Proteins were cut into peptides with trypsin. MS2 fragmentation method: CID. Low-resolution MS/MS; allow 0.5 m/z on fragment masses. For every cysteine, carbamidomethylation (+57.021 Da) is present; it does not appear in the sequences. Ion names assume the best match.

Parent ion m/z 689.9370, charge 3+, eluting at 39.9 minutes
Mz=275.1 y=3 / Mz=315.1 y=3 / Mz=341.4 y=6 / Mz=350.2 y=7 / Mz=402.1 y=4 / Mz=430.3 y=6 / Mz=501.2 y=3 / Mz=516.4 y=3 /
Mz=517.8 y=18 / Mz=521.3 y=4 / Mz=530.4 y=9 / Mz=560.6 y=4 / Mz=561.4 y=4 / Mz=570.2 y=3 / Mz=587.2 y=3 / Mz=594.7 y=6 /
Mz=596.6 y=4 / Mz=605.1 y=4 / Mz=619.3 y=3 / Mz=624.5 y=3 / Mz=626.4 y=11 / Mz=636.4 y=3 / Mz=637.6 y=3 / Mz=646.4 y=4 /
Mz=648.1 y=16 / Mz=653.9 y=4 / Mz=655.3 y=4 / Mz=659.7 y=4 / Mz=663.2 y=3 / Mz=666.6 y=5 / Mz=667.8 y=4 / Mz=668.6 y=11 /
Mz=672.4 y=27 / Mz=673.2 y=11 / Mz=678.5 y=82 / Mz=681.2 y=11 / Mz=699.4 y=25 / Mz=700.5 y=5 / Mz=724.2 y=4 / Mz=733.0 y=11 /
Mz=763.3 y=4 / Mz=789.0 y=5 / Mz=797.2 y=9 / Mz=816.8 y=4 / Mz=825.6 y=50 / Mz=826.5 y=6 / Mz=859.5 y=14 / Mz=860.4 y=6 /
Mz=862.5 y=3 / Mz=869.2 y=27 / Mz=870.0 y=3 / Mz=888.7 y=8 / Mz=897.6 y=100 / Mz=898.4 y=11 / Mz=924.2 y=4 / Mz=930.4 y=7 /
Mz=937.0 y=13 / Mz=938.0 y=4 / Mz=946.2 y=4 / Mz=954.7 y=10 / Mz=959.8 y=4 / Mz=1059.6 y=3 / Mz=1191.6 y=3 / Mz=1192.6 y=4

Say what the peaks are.
341.4  y(3)
501.2  y(4)
699.4  y(6)
859.5  y(7)
930.4  y(8)
1059.6  y(9)
530.4  y(9)++
594.7  y(10)++
668.6  y(11)++
733.0  y(12)++
797.2  y(13)++
825.6  y(14)++
869.2  y(15)++
897.6  y(16)++
954.7  y(17)++
275.1  b(2)
315.1  b(3)-NH3
402.1  b(4)-NH3
862.5  b(8)-H2O
888.7  y(16)-H2O++ or y(16)-NH3++
700.5  y(6) iso1
860.4  y(7) iso1

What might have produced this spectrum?
CNGSGQEFEEACPTCHGK
Conf.: confident, 99%

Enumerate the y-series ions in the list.
y3, y4, y6, y7, y8, y9, y10, y11, y12, y13, y14, y15, y16 and y17.

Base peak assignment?
The ion observed at m/z 897.6 is y(16)++. It represents the last 16 residues (GSGQEFEEACPTCHGK), charge 2+.

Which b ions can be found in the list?
b2.

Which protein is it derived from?
Chaperone protein DnaJ (dnaJ, A6QHC2), residues 195 to 212.